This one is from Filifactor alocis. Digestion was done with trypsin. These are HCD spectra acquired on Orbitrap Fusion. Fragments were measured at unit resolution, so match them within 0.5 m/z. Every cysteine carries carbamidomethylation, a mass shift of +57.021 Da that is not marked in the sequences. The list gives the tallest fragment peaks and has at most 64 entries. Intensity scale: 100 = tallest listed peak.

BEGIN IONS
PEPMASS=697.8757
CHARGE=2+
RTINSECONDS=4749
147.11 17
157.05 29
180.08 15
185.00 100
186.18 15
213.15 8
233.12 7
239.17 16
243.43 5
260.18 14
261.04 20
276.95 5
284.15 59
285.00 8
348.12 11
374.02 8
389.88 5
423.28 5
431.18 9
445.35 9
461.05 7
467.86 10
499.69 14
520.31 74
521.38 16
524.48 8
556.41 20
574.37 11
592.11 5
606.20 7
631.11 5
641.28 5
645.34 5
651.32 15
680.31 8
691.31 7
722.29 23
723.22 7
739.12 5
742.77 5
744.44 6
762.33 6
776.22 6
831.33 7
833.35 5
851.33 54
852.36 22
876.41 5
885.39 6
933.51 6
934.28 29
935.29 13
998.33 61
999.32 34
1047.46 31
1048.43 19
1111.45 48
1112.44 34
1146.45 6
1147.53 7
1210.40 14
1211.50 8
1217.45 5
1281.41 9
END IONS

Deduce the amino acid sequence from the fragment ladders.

A precursor at m/z 697.8757 with charge 2+ means a neutral mass of 1393.737 Da.

Beginning at water plus a proton (19.018), read the y ions from the C-terminus:
y1 147.11: +128.09 = K/Q
y2 260.18: +113.07 = L/I
y3 423.28: +163.10 = Y
y4 520.31: +97.03 = P
y5 651.32: +131.01 = M
y6 722.29: +70.97 = A
y7 851.33: +129.04 = E
y8 998.33: +147.00 = possibly F, or M(+15.99)
y9 1111.45: +113.12 = L/I
y10 1210.40: +98.95 = V
y11 1281.41: +71.01 = A
Last y ion to MH+: 113.33 = L/I

With a proton (1.007) as the starting point, the b ladder from the N-terminus reads:
b2 185.00: +183.99 = maybe A + L/I, or P + S; order not shown
b3 284.15: +99.15 = V
b 744.44: +460.29 = a gap of unknown composition

The steps fix LAVL<gap 147.00>EAMPYL(K/Q), where a mass stands for residues that they leave open. L stands for leucine or isoleucine, which have the same mass.

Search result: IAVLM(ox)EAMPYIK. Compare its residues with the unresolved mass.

147.00: M(ox), 147.035 by calculation
Peptide mass: 1393.735 Da (calculated).

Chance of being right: 99%
Ion assignments:
147.11 y1
157.05 a2
185.00 b2
260.18 y2
284.15 b3
423.28 y3
499.69 y8(2+)
520.31 y4
521.38 y4 M+1
556.41 y9(2+)
641.28 y11(2+)
645.34 a6
651.32 y5
722.29 y6
723.22 y6 M+1
744.44 b7
833.35 y7-H2O
851.33 y7
852.36 y7 M+1
998.33 y8
999.32 y8 M+1
1111.45 y9
1112.44 y9 M+1
1210.40 y10
1211.50 y10 M+1
1281.41 y11